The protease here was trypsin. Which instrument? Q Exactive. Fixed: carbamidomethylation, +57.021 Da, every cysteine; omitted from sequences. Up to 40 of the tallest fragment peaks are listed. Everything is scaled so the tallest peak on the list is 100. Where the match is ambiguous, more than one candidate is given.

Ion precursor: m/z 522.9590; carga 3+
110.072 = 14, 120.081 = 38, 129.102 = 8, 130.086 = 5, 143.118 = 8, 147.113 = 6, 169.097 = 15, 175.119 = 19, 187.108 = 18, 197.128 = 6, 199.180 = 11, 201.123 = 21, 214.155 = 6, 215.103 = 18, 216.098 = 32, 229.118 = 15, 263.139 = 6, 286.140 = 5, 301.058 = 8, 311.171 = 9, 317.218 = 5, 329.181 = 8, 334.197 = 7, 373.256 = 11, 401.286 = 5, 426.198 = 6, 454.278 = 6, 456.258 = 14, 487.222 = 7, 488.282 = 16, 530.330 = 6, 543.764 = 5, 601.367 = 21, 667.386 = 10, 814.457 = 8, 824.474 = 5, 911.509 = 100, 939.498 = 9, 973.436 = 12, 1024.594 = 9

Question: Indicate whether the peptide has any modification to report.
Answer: Negative.

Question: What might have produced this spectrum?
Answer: VDLSQIPFHEIIR 99%

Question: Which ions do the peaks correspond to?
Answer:
| m/z | ion |
|---|---|
| 110.072 | immonium H |
| 120.081 | immonium F |
| 175.119 | y1 |
| 187.108 | a2 |
| 201.123 | internal LS |
| 215.103 | b2 |
| 216.098 | internal SQ |
| 229.118 | internal DL |
| 311.171 | internal LSQ-18 |
| 329.181 | internal LSQ |
| 334.197 | y5^2+ |
| 401.286 | y3 |
| 456.258 | y7^2+ |
| 530.330 | y4 |
| 667.386 | y5 |
| 814.457 | y6 |
| 911.509 | y7 |
| 1024.594 | y8 |